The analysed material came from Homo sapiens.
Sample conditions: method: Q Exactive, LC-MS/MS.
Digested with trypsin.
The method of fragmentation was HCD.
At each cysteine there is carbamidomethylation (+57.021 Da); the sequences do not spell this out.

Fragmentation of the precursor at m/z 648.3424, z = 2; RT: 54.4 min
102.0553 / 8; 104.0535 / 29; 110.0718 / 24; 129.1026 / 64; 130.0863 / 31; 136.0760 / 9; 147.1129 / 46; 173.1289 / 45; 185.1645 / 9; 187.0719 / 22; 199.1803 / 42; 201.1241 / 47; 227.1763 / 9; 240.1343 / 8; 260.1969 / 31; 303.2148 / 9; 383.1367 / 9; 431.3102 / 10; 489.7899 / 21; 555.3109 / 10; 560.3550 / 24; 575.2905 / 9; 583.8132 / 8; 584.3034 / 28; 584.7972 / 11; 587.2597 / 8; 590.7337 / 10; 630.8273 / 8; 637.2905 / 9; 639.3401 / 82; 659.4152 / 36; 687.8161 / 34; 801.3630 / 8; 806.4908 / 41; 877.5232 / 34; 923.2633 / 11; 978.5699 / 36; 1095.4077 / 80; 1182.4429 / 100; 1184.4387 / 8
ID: EGMTAFVEKRK
Confidence in the match: 99%
Alternatives: none close
Modified residues: none
Elemental formula: C56H94N16O17S
Theoretical neutral mass: 1294.6704 Da
Precursor mass error: -0.1 ppm
Bonds covered: 10 of 10
Protein match: Enoyl-CoA hydratase, mitochondrial (ECHS1, P30084)
Residues: 274-284
Species: Homo sapiens
Order taken from the database: none
Peaks accounted for:
m/z 102.0553: a1
m/z 104.0535: Imm-M
m/z 129.1026: y1-H2O
m/z 130.0863: y1-NH3
m/z 147.1129: y1
m/z 187.0719: b2
m/z 303.2148: y2
m/z 431.3102: y3
m/z 489.7899: y8++
m/z 555.3109: y9++
m/z 560.3550: y4
m/z 575.2905: b10++
m/z 583.8132: y10++
m/z 639.3401: precursor-H2O++
m/z 659.4152: y5
m/z 806.4908: y6
m/z 877.5232: y7
m/z 978.5699: y8